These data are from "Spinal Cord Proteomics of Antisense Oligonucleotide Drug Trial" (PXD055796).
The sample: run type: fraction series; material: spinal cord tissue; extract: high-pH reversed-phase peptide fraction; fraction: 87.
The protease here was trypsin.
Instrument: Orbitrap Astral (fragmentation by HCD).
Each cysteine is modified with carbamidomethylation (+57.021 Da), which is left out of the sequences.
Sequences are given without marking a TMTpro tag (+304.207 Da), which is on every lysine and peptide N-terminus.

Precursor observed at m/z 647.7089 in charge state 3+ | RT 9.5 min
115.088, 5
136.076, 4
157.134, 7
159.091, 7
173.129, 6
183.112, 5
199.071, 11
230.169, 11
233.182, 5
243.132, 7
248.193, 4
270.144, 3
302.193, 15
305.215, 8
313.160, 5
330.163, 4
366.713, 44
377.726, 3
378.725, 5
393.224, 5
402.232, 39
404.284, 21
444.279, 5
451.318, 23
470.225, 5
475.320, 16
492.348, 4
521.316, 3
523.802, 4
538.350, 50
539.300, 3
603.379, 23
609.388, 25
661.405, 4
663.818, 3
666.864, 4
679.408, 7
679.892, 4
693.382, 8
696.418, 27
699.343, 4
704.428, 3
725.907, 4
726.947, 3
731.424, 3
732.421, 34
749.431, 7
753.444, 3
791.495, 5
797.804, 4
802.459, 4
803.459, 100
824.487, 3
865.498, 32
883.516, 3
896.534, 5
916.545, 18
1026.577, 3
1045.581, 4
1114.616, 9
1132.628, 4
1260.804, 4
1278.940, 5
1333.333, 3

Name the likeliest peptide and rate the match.
1) VAQEAIESLSASK | 99%

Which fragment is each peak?
- y1, 451.318
- y2, 538.350
- y3, 609.388
- y4, 696.418
- y6, 896.534
- b1, 404.284
- b2, 475.320
- b3, 603.379
- b4, 732.421
- b5, 803.459
- b6, 916.545
- b7, 1045.581
- b8, 1132.628
- y2-NH3, 521.316
- y5-H2O, 791.495
- b8-H2O, 1114.616
- a4, 704.428
- internal IE, 243.132
- internal IES, 330.163
- tag ion, 305.215

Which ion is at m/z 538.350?
The identity of the m/z 538.350 peak is y2: the last 2 residues (SK), charge 1+.

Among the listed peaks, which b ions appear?
b1, b2, b3, b4, b5, b6, b7 and b8.